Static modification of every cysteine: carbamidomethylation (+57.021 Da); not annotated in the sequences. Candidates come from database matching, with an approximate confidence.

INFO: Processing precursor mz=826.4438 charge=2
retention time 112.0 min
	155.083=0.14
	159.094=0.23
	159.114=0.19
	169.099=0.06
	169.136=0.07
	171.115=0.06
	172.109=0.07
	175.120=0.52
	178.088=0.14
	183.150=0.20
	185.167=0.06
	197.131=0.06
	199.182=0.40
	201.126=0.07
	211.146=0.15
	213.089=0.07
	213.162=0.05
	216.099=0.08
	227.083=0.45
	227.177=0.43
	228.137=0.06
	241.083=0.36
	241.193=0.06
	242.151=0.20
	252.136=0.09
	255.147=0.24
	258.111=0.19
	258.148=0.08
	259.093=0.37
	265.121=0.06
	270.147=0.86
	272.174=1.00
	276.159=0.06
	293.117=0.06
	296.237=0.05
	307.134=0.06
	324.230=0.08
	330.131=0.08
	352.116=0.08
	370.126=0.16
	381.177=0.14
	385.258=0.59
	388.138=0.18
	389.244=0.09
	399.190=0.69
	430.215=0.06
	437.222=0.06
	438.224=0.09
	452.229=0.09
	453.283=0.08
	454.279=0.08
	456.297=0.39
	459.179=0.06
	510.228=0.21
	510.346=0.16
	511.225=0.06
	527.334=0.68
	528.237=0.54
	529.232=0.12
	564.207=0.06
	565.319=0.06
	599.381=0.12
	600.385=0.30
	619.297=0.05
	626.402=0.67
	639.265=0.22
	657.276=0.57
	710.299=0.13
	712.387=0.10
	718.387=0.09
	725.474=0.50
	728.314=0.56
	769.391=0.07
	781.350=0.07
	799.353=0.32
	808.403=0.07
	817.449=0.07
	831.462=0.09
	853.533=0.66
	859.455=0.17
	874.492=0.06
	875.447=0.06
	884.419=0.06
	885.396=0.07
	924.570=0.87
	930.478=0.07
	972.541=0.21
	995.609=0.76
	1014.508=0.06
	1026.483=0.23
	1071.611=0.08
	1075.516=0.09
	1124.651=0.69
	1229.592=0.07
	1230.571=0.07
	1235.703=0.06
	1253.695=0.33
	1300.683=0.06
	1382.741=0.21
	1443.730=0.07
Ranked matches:
1) [Formyl]-IQEEEAAQVVAALPR, probability 80%
Measured neutral mass: 1650.873 Da
What each peak is:
y1	175.120
y2	272.174
y3	385.258
y4	456.297
y5	527.334
y6	626.402
y7	725.474
y8	853.533
y9	924.570
y10	995.609
y11	1124.651
y12	1253.695
y13	1382.741
b2	270.147
b3	399.190
b4	528.237
b5	657.276
b6	728.314
b7	799.353
b9	1026.483
y2-NH3	255.147
y9-NH3^2	454.279
b2-H2O	252.136
b3-H2O	381.177
b4-H2O	510.228
b5-H2O	639.265
b6-H2O	710.299
b7-H2O	781.350
a2	242.151
internal VA	171.115
internal LP-CO	183.150
internal LP	211.146
internal QV	228.137
internal EE-H2O	241.083
internal QE	258.111
internal EE	259.093
internal EEA	330.131
internal EEE-H2O	370.126
internal EEE	388.138
internal EEEA	459.179

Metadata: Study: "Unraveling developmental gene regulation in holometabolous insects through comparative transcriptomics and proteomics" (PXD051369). Biological source: Bombyx mori. The peptides come from proteins digested with trypsin. Fragment spectra were generated by HCD and measured on Orbitrap Exploris 480.